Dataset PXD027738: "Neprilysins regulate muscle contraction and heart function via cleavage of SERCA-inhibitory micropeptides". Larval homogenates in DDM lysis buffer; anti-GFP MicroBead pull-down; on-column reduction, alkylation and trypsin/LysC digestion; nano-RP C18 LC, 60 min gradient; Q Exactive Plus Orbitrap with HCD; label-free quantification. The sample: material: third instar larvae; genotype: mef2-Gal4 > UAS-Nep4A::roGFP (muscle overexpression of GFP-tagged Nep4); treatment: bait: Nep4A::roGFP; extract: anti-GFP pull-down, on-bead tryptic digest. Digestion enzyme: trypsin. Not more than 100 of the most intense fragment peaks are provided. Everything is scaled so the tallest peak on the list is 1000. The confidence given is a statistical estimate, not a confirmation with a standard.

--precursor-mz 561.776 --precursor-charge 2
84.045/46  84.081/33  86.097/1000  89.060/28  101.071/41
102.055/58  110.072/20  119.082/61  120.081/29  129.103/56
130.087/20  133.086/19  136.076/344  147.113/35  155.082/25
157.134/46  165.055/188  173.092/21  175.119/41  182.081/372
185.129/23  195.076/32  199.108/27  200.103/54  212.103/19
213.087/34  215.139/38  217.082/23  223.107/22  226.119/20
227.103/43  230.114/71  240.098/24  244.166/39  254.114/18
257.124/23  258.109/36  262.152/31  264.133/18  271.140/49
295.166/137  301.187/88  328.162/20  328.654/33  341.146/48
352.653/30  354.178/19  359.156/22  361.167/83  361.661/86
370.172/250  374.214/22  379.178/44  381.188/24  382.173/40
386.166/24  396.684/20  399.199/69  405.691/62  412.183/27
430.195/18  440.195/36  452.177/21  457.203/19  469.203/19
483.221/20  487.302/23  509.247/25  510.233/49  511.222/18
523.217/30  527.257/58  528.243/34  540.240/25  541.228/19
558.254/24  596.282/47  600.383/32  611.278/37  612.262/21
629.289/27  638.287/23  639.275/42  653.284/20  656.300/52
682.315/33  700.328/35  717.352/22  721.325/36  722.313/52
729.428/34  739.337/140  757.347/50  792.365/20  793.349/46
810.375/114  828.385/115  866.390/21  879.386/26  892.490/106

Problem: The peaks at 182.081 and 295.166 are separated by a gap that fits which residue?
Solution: Gap of 113.085 observed, consistent with residue mass 113.084 for leucine or isoleucine (L/I).

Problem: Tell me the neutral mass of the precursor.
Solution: Evaluating 2 × (m/z − 1.00728) gives 1121.537 Da.

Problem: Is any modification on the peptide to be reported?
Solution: No modification to report.

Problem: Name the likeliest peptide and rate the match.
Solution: QAAQQETAIY
Reliability: very high
Also possible: none in contention

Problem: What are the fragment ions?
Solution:
84.045	imm E-H2O
86.097	imm L/I
101.071	a1
102.055	imm E
136.076	imm Y
155.082	internal TA-H2O
157.134	internal AI-CO
173.092	internal TA
182.081	y1
185.129	internal AI
200.103	b2
230.114	internal QE-CO
240.098	internal QE-H2O
254.114	b3-NH3
257.124	internal QQ
258.109	internal QE
271.140	b3
295.166	y2
328.162	internal AQQ
341.146	internal QET-H2O
359.156	internal QET
381.188	b4-H2O
382.173	b4-NH3
386.166	internal QQE
399.199	b4
430.195	internal QETA
457.203	internal AQQE
509.247	b5-H2O
510.233	b5-NH3
527.257	b5
638.287	b6-H2O
639.275	b6-NH3
656.300	b6
739.337	b7-H2O
757.347	b7
810.375	b8-H2O
828.385	b8

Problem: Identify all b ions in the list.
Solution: b2, b3, b4, b5, b6, b7 and b8.